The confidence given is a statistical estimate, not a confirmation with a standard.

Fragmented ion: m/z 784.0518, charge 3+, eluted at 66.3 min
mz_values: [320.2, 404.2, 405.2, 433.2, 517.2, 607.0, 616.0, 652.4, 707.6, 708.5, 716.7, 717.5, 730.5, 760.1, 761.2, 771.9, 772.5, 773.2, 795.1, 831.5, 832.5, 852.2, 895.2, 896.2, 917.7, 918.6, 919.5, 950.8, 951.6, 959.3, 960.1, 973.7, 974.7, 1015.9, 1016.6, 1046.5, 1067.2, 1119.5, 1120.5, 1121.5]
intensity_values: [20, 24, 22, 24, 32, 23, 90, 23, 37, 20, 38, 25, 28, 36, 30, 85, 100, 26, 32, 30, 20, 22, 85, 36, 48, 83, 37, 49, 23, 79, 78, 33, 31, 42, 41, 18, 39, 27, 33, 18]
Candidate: N(deam)GFIQSLKDDPSQ(deam)STNVLGEAK
Confidence in the match: 0.45
Other possibilities: N(deam)GFIQ(deam)SLKDDPSQSTNVLGEAK - 0.30; N(deam)GFIQSLKDDPSQSTN(deam)VLGEAK - 0.20
Positional isomers that this scan does not fully resolve.
Protein: Immunoglobulin G-binding protein A (spa, P38507)
Position in protein: 123-144
Organism: Staphylococcus aureus
Neutral mass: 2349.134 Da
Annotated peaks for the first candidate: y(4) at 404.2, y(5) at 517.2, y(7) at 730.5, y(8) at 831.5, y(9) at 918.6, y(16)^2 at 852.2, y(18)^2 at 959.3, y(19)^2 at 1015.9, b(3) at 320.2, b(4) at 433.2, b(10) at 1119.5, b(12)^2 at 652.4, b(13)^2 at 716.7, b(17)^2 at 917.7, b(20)^2 at 1067.2, y(8)+i at 832.5, y(9)+i at 919.5

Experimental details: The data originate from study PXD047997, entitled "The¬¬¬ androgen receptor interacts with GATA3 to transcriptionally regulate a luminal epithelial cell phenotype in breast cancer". Source species: Homo sapiens. The sample: material: breast cancer cell line chromatin; extract: chromatin immunoprecipitation (RIME). The protease used was trypsin. Which instrument and fragmentation? LTQ Orbitrap Velos and CID. Expect fragment mass errors of up to 0.5 m/z.